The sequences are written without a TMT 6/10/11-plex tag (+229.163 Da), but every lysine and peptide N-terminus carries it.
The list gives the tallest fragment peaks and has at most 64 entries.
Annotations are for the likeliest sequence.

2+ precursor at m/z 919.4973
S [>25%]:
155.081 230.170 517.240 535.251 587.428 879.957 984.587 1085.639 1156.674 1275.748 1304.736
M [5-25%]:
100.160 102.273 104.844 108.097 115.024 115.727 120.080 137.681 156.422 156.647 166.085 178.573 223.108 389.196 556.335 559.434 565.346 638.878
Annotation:
imm F: 120.080
int PG: 155.081
y1: 166.085
y2: 223.108
cleaved tag: 230.170
y6-H2O: 517.240
y6: 535.251
a1: 559.434
b1: 587.428
b6: 984.587
b7: 1085.639
b8: 1156.674
Peptide: KPGAGDTAFPGTGGF
Match probability: 99%
Molecular formula: C78[13C]8H130N18[15N]2O24 | Error: +1.3 ppm | Share of listed intensity explained: 68% | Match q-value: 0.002 | From protein: RNA-binding protein 14 (RBM14, A0A8C0NR61) | Residues: 167-181 | Taxon: Canis lupus | Measured neutral mass: 1836.980 Da | Peptide ends: one end was not made by the enzyme | Order not fixed by the main ion series: P2-D6, P10-G13

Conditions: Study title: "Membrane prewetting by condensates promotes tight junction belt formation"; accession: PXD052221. Sample from Canis lupus familiaris. The protease here was trypsin. What were the spectra measured on? Orbitrap Fusion Lumos.